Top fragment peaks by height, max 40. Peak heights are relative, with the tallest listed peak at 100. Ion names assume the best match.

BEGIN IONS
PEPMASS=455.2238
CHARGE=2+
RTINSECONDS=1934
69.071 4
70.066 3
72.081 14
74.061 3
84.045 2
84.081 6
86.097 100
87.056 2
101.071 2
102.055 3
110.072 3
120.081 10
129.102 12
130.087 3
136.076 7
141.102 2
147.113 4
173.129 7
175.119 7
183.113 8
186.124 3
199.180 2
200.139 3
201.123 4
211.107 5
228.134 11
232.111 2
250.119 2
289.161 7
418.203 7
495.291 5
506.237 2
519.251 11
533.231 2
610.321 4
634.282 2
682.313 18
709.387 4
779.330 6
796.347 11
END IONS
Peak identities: 175.119 -> y1 +R, 289.161 -> y2 +N, 418.203 -> y3 +E, 519.251 -> y4 +T, 682.313 -> y5 +Y, 228.134 -> b2 +IN, 779.330 -> y6-NH3, 211.107 -> b2-NH3, 200.139 -> a2, 74.061 -> imm(T), 84.045 -> imm(E-H2O), 86.097 -> imm(L/I), 87.056 -> imm(N), 102.055 -> imm(E), 136.076 -> imm(Y)
Candidates, best first:
1. INYTENR: confident, 99%
Modified residues: none | Elemental formula: C38H60N12O14 | Precursor error: -2.4 ppm | Matched intensity: 62% | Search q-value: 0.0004 | Measured neutral mass: 908.433 Da

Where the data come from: Species: Mus musculus. Whole brain lysate pretreated with GDP or GTPγS; anti-Gαo or control IgG crosslinked-bead IP; short SDS-PAGE gel plug, in-gel trypsin digestion; nanoACQUITY UPLC C18, Q Exactive Plus DDA HCD. The sample: material: whole brain lysate immunoprecipitate; treatment: anti-Gαo IP, GDP; dose: 100 µM nucleotide; extract: gel plug in-gel tryptic digest. Proteins were digested with trypsin. Setup: Q Exactive Plus, HCD.